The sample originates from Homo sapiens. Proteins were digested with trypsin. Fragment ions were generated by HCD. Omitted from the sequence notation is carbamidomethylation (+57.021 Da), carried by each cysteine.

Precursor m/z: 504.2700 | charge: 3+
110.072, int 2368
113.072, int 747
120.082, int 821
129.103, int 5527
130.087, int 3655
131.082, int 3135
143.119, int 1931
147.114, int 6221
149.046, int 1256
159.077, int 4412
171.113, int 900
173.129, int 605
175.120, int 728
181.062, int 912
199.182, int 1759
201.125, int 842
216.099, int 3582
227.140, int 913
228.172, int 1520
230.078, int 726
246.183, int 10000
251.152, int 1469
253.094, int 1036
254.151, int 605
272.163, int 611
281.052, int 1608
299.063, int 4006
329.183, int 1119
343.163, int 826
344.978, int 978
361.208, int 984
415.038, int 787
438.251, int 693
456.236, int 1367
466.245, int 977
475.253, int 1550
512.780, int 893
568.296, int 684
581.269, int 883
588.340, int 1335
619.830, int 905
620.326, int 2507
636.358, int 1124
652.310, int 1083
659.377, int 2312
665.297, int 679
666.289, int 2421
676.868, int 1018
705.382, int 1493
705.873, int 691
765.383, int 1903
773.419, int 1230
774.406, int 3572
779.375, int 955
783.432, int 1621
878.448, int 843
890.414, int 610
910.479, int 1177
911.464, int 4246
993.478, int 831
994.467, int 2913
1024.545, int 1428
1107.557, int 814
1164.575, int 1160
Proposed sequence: TGLSQLHN[+0.9840]ALNDVK (very high, 99%)
Modified residues: deamidation on N8; Chemical formula: C64H107N19O23; Theoretical neutral mass: 1509.7787 Da; Explained intensity: 67%; Cleavages seen: 12 of 13; Protein: Exocyst complex component 3 (EXOC3, O60645); Neutral mass: 1509.788 Da; Order not shown by the fragments: S4-Q5
Marked peaks:
110.072, int 2368 [H immonium]
113.072, int 747 [?]
120.082, int 821 [?]
129.103, int 5527 [y1-18]
130.087, int 3655 [y1-17]
131.082, int 3135 [a2]
143.119, int 1931 [int GL-28]
147.114, int 6221 [y1]
149.046, int 1256 [?]
159.077, int 4412 [b2]
171.113, int 900 [int GL]
173.129, int 605 [int LS-28]
175.120, int 728 [?]
181.062, int 912 [?]
199.182, int 1759 [?]
201.125, int 842 [int LS]
216.099, int 3582 [int SQ]
227.140, int 913 [?]
228.172, int 1520 [y2-18]
230.078, int 726 [int ND]
246.183, int 10000 [y2]
251.152, int 1469 [int LH]
253.094, int 1036 [int HN[+0.9840]]
254.151, int 605 [b3-18]
272.163, int 611 [b3]
281.052, int 1608 [?]
299.063, int 4006 [?]
329.183, int 1119 [int LSQ]
343.163, int 826 [int LND]
344.978, int 978 [?]
361.208, int 984 [y3]
415.038, int 787 [?]
438.251, int 693 [?]
456.236, int 1367 [y8(2+)]
466.245, int 977 [int SQLH]
475.253, int 1550 [y4]
512.780, int 893 [y9(2+)]
568.296, int 684 [y10-17(2+)]
581.269, int 883 [?]
588.340, int 1335 [y5]
619.830, int 905 [?]
620.326, int 2507 [y11(2+)]
636.358, int 1124 [?]
652.310, int 1083 [?]
659.377, int 2312 [y6]
665.297, int 679 [?]
666.289, int 2421 [?]
676.868, int 1018 [y12(2+)]
705.382, int 1493 [y13(2+)]
705.873, int 691 [?]
765.383, int 1903 [?]
773.419, int 1230 [?]
774.406, int 3572 [y7]
779.375, int 955 [?]
783.432, int 1621 [?]
878.448, int 843 [?]
890.414, int 610 [?]
910.479, int 1177 [?]
911.464, int 4246 [y8]
993.478, int 831 [?]
994.467, int 2913 [?]
1024.545, int 1428 [y9]
1107.557, int 814 [?]
1164.575, int 1160 [?]